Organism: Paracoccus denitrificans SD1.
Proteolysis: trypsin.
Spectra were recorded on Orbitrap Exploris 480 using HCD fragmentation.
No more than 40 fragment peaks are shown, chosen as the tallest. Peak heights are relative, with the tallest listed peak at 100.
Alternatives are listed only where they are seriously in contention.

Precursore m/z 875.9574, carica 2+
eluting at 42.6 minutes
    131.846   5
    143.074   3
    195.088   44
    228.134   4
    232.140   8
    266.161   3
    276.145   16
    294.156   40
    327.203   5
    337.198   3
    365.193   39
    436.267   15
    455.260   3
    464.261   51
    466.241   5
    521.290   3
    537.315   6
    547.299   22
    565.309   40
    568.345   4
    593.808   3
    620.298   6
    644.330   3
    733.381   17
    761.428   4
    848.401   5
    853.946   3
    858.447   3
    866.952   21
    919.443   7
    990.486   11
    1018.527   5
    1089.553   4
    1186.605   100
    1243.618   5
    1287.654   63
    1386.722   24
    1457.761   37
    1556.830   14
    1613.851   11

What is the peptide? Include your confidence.
1. HGVAVTPVAADITTGEGR 0.99

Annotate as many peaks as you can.
195.088 = b2 | 228.134 = internal GVA | 232.140 = y2 | 266.161 = a3 | 276.145 = b3-H2O | 294.156 = b3 | 327.203 = internal GVAV | 337.198 = a4 | 365.193 = b4 | 436.267 = a5 | 464.261 = b5 | 537.315 = a6 | 547.299 = b6-H2O | 565.309 = b6 | 593.808 = y12++ | 620.298 = y6 | 644.330 = y13++ | 733.381 = y7 | 761.428 = b8 | 866.952 = precursor-H2O++ | 919.443 = y9 | 990.486 = y10 | 1018.527 = b11 | 1089.553 = y11 | 1186.605 = y12 | 1287.654 = y13 | 1386.722 = y14 | 1457.761 = y15 | 1556.830 = y16 | 1613.851 = y17

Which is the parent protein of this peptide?
Short-chain dehydrogenase/reductase SDR (Pden_2349, A1B4J5), residues 55 to 72.